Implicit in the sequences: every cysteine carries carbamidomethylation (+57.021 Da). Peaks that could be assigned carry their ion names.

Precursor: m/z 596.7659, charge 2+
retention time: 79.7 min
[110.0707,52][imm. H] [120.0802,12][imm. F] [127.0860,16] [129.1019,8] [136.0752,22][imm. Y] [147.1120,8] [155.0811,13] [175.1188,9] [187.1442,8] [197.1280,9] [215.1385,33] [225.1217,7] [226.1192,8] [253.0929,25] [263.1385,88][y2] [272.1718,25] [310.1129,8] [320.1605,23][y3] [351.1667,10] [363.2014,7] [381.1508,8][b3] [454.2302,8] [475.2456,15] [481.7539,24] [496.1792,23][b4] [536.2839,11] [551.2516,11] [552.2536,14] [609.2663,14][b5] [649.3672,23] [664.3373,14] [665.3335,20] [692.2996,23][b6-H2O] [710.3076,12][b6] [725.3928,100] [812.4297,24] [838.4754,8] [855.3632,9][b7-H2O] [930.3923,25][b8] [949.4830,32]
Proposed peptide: DQHDLTYGPF
Assignment confidence: high, 99%
Modified residues: none
Elemental formula: C54H73N13O18
Calculated monoisotopic mass: 1191.5197 Da
Precursor mass error: -2.0 ppm
Cleavages seen: 6 of 9
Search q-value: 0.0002
Species: Homo sapiens
Measured neutral mass: 1191.517 Da
Termini: one end was not made by the enzyme
Residues whose order the peaks leave open: D1-H3, P9-F10

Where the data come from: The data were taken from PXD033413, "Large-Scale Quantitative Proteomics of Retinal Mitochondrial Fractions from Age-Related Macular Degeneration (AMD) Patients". Sample from Homo sapiens. Recorded for this sample: material: retinal pigment epithelium, organelle-enriched fraction; clinical group: no AMD (Minnesota Grading System stage 1). Digestion of the proteins employed trypsin. Instrument for these spectra: Orbitrap Fusion Lumos.